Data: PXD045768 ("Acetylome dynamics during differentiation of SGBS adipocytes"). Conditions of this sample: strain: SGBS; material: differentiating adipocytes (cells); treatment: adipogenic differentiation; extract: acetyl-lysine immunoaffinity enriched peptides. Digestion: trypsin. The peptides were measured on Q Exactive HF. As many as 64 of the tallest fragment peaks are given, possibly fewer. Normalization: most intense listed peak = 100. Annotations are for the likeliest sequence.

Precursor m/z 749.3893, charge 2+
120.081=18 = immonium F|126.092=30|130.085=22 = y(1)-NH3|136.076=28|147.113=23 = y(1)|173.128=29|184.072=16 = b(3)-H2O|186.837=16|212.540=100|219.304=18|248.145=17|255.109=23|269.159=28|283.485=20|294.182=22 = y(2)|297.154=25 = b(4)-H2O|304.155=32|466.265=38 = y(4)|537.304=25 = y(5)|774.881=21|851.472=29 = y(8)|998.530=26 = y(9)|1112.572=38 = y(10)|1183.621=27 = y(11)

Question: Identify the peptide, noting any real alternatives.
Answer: GGSIANFTNVAATFK [99%]

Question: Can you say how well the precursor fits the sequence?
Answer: The calculated m/z equals 749.3884; accordingly, the error equals +1.1 ppm.

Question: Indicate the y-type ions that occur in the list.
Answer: y1, y2, y4, y5, y8, y9, y10 and y11.